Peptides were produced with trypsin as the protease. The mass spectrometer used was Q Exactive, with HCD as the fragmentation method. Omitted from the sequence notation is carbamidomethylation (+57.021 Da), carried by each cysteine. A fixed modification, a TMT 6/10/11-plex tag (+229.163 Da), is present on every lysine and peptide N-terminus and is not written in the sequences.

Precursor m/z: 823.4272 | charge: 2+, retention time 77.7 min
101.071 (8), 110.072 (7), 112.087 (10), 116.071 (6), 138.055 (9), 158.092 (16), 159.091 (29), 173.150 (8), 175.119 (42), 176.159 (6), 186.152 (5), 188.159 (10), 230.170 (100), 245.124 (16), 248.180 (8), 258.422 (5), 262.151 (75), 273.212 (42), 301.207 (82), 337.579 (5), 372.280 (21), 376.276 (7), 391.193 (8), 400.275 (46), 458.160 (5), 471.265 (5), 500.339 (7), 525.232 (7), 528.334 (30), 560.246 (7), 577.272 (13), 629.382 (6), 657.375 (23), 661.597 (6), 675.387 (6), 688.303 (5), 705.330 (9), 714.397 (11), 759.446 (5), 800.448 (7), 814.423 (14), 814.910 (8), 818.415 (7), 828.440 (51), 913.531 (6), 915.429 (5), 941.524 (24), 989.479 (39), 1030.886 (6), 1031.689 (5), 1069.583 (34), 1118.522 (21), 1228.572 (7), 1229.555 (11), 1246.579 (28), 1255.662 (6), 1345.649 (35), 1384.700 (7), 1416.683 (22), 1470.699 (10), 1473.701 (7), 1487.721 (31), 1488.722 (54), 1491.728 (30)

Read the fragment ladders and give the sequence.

Precursor at m/z 823.4272 and 2+, hence neutral mass 1644.840 Da.

Start at 19.018 (water plus a proton) and follow the y series from the C-terminus:
y1 175.119: +156.101 = R
y2 262.151: +87.032 = S
y3 391.193: +129.042 = E
y4 577.272: +186.079 = W
y5 705.330: +128.058 = Q
y6 818.415: +113.085 = L/I
y8 989.479: +171.064 = a gap that may be G + N (this step gives no order)
y9 1118.522: +129.043 = E
y10 1246.579: +128.057 = Q
y11 1345.649: +99.070 = V
Last y ion to whole peptide (MH+): 300.20 = A with the terminal +229.16

The b series is read from the N-terminus and starts from a proton (1.007):
b1 301.207: +300.200 = A with the terminal +229.16
b2 400.275: +99.068 = V
b3 528.334: +128.059 = Q
b4 657.375: +129.041 = E
b5 714.397: +57.022 = G
b6 828.440: +114.043 = N
b7 941.524: +113.084 = L/I
b8 1069.583: +128.059 = Q
b9 1255.662: +186.079 = W
b10 1384.700: +129.038 = E
Whole peptide (MH+, less water) minus the last b ion: 243.14 = a gap that may be R + S (this step gives no order)

Answer: the peptide is AVQEGNIQWESR, with calculated mass 1644.842 Da. Note that the steps do not separate L from I.

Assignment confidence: 0.99
Matched peaks: [(101.071, "Imm-Q"), (112.087, "Imm-R-NH3"), (158.092, "y1-NH3"), (159.091, "Imm-W"), (175.119, "y1"), (230.170, "tag ion"), (245.124, "y2-NH3"), (262.151, "y2"), (273.212, "a1"), (301.207, "b1"), (372.280, "a2"), (391.193, "y3"), (400.275, "b2"), (500.339, "a3"), (528.334, "b3"), (560.246, "y4-NH3"), (577.272, "y4"), (629.382, "a4"), (657.375, "b4"), (688.303, "y5-NH3"), (705.330, "y5"), (714.397, "b5"), (800.448, "a6"), (814.423, "p-H2O(2+)"), (814.910, "p-NH3(2+)"), (818.415, "y6"), (828.440, "b6"), (913.531, "a7"), (915.429, "y7-NH3"), (941.524, "b7"), (989.479, "y8"), (1069.583, "b8"), (1118.522, "y9"), (1228.572, "y10-H2O"), (1229.555, "y10-NH3"), (1246.579, "y10"), (1255.662, "b9"), (1345.649, "y11"), (1384.700, "b10")]